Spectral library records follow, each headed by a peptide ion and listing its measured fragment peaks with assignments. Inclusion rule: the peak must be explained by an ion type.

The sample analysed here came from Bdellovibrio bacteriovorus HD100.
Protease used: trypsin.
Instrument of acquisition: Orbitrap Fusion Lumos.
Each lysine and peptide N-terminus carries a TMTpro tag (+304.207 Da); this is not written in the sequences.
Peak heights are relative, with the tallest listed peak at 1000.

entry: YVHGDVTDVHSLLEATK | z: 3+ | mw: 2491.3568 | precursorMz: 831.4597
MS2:
* 305.215,188 <whole tag>
* 438.730,178 <b5^2+>
* 451.319,370 <y1>
* 468.277,170 <b1>
* 529.782,79 <b7-H2O^2+>
* 552.366,463 <y2>
* 567.346,170 <b2>
* 587.298,138 <b8-H2O^2+>
* 596.301,1000 <b8^2+>
* 601.855,200 <y8^2+>
* 623.405,477 <y3>
* 645.836,462 <b9^2+>
* 704.405,238 <b3>
* 714.368,329 <b10^2+>
* 748.877,592 <b11-H2O^2+>
* 752.448,433 <y4>
* 757.881,459 <b11^2+>
* 805.417,327 <b12-H2O^2+>
* 814.424,91 <b12^2+>
* 865.528,410 <y5>
* 876.455,206 <b5>
* 935.484,101 <b14^2+>
* 975.519,81 <b6>
* 978.614,248 <y6>
* 1065.645,310 <y7>
* 1191.591,368 <b8>
* 1262.666,120 <a9>
* 1290.664,330 <b9>
END
Conf.: 0.99

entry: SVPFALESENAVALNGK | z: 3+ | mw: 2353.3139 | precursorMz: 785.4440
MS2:
* 242.149,78 <int(AVA)>
* 305.213,82 <whole tag>
* 315.130,154 <int(ENA)>
* 331.125,61 <int(SEN)>
* 392.245,95 <b1>
* 402.161,103 <int(SENA)>
* 451.319,169 <y1>
* 491.314,573 <b2>
* 508.340,527 <y2>
* 605.358,73 <y3-NH3>
* 622.382,600 <y3>
* 735.461,406 <y4>
* 806.476,1000 <b5>
* 905.573,174 <y6>
* 919.556,396 <b6>
* 1048.597,305 <b7>
* 1135.634,103 <b8>
* 1264.672,59 <b9>
END
Conf.: 0.99

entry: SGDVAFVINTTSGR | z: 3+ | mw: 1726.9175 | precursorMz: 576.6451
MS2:
* 120.081,404 <immonium F>
* 175.119,51 <y1>
* 215.114,20 <y2-NH3>
* 216.098,31 <int(NT)>
* 219.148,43 <int(FV-CO)>
* 228.134,29 <int(IN)>
* 232.140,28 <y2>
* 247.143,32 <int(FV)>
* 302.146,26 <y3-NH3>
* 305.213,29 <whole tag>
* 319.171,56 <y3>
* 392.246,31 <b1>
* 403.194,24 <y4-NH3>
* 420.218,95 <y4>
* 449.269,18 <b2>
* 503.256,27 <y5-H2O>
* 521.266,187 <y5>
* 564.294,501 <b3>
* 617.297,58 <y6-H2O>
* 618.283,120 <y6-NH3>
* 635.309,448 <y6>
* 635.364,31 <a4>
* 663.362,454 <b4>
* 706.406,51 <a5>
* 730.381,54 <y7-H2O>
* 731.369,77 <y7-NH3>
* 734.399,1000 <b5>
* 748.393,494 <y7>
* 829.449,25 <y8-H2O>
* 830.435,30 <y8-NH3>
* 847.462,165 <y8>
* 853.473,95 <a6>
* 881.466,362 <b6>
* 980.535,71 <b7>
* 994.529,94 <y9>
END
Conf.: 0.99